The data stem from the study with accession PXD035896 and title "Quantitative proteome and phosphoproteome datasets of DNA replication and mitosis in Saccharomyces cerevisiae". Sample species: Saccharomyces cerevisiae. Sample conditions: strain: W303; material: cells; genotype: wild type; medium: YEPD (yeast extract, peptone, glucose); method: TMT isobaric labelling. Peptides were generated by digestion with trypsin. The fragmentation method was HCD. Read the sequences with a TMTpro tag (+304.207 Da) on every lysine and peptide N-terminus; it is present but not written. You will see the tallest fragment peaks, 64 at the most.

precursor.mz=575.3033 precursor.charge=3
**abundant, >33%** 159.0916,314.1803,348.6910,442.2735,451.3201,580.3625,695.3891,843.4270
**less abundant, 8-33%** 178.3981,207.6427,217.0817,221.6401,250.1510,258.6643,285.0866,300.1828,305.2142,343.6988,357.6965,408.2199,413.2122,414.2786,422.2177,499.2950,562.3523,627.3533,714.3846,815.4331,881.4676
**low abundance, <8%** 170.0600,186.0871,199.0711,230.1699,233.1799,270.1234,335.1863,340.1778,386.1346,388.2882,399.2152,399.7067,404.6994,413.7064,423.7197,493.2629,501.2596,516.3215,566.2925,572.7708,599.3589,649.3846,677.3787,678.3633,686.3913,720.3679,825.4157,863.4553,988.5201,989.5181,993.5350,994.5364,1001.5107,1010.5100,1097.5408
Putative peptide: HGQSEWN[Deamidated]EK (0.99)
Mods: deamidation on N7
Chemical formula: C63[13C]14H116N16[15N]4O24
Precursor mass error: +3.4 ppm
Bonds covered: 8 of 8
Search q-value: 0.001
Protein match: Phosphoglycerate mutase 1 (GPM1, P00950)
Residues: 9-17
Organism: Saccharomyces cerevisiae
Order not fixed by the main ion series: none
Marked peaks: 451.32 [y1], 580.36 [y2], 695.39 [y3], 881.47 [y4], 1010.51 [y5], 1097.54 [y6], 442.27 [b1], 221.64 [b1^2+], 499.30 [b2], 250.15 [b2^2+], 627.35 [b3], 314.18 [b3^2+], 714.38 [b4], 357.70 [b4^2+], 843.43 [b5], 422.22 [b5^2+], 572.77 [b7^2+], 562.35 [y2-H2O], 677.38 [y3-H2O], 678.36 [y3-NH3], 863.46 [y4-H2O], 348.69 [b4-H2O^2+], 825.42 [b5-H2O], 413.21 [b5-H2O^2+], 413.71 [b5-NH3^2+], 414.28 [a1], 599.36 [a3], 686.39 [a4], 815.43 [a5], 186.09 [int. GQ], 199.07 [int. SE-H2O], 217.08 [int. SE], 159.09 [immonium W], 305.21 [whole tag]